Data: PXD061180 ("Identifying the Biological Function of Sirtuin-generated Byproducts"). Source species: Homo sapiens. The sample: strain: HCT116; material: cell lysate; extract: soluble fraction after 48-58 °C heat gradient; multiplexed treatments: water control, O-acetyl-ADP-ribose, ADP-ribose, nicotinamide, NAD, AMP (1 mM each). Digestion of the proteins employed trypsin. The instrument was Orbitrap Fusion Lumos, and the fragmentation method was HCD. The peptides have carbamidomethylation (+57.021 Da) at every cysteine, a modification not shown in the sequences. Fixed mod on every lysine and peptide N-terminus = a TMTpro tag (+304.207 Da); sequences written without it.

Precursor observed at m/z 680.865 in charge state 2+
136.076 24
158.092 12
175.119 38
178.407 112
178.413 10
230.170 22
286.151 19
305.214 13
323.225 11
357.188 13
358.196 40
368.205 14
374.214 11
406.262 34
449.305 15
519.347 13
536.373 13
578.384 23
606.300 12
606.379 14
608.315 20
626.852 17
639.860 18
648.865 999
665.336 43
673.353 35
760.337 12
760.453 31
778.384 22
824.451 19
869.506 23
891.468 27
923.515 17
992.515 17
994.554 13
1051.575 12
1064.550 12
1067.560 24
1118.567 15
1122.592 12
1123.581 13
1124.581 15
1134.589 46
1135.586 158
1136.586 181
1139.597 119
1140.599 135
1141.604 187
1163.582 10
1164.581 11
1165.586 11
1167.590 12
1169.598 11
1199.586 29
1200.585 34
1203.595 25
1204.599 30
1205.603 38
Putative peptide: TLSM[Oxidation]AYAGAR - 0.90
Molecular formula: C52[13C]7H98N14[15N]2O18S | Calculated monoisotopic mass: 1359.7141 Da | Intensity explained: 47% | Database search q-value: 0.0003 | Specificity: one end was not made by the enzyme
Matched peaks:
ion	m/z
y_1	175.119
y_4	374.214
y_6	608.315
b_1	406.262
b_2	519.347
b_3	606.379
b_5	824.451
y_1-NH3	158.092
y_3-NH3	286.151
y_4-NH3	357.188
y_8-CH4SO	778.384
y_9-CH4SO	891.468
b_5-CH4SO	760.453
b_6-CH4SO	923.515
b_7-CH4SO	994.554
b_8-CH4SO	1051.575
a_3	578.384
precursor-CH4SO++	648.865
Imm-Y	136.076
intact tag	305.214